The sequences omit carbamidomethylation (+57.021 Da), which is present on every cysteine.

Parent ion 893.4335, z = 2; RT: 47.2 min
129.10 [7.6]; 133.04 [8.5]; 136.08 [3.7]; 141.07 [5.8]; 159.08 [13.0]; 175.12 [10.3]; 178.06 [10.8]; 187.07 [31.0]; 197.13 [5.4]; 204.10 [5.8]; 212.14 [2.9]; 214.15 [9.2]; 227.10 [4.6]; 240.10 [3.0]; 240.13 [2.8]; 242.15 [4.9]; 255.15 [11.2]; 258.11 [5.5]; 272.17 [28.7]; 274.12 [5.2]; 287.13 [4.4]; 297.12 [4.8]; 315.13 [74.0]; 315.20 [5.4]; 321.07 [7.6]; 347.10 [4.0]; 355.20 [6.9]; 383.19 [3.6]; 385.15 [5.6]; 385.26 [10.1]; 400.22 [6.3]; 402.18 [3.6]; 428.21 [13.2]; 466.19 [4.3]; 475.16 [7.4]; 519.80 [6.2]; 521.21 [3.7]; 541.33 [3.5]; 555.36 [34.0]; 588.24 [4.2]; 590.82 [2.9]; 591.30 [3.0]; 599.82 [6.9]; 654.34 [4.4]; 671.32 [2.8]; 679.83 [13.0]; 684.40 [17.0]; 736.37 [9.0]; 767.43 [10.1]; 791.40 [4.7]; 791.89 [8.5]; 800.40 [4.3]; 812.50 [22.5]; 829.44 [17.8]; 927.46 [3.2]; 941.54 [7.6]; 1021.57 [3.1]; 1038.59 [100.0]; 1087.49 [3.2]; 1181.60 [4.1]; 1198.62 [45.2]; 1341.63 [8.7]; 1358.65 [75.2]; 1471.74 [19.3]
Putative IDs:
#1 GEQICCPEKEGLLPR [0.99]
PTMs: only the fixed ones
Theoretical neutral mass: 1784.8549 Da
Precursor mass error: -1.4 ppm
Intensity explained: 85%
Protein: Glycine reductase complex selenoprotein GrdB2 (grdB-2, Q73KU8)
Position in protein: 159-173
Protein's organism: Treponema denticola
Precursor neutral mass: 1784.852 Da
Assigned peaks:
133.04,C(cam) immonium
159.08,a2
175.12,y1
187.07,b2
214.15,int QI-CO
227.10,int PE
240.10,int EQ-H2O
242.15,int QI
255.15,y2-NH3
258.11,int EQ
272.17,y2
274.12,int IC
287.13,a3
297.12,b3-H2O
315.13,b3
321.07,int CC
355.20,int PEK
385.26,y3
400.22,a4
402.18,int QIC
428.21,b4
519.80,y9²⁺
555.36,y5
588.24,b5
590.82,y10-H2O²⁺
591.30,y10-NH3²⁺
599.82,y10²⁺
654.34,int PEKEGL
671.32,y11-NH3²⁺
679.83,y11²⁺
684.40,y6
736.37,y12²⁺
791.40,y13-H2O²⁺
791.89,y13-NH3²⁺
800.40,y13²⁺
812.50,y7
941.54,y8
1021.57,y9-NH3
1038.59,y9
1181.60,y10-NH3
1198.62,y10
1341.63,y11-NH3
1358.65,y11
1471.74,y12

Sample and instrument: Sample: Treponema denticola ATCC 35405. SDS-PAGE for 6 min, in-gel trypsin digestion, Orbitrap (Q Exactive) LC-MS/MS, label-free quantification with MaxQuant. Sample conditions: strain: ATCC 35405. Digestion was done with trypsin. Instrument of acquisition: Q Exactive.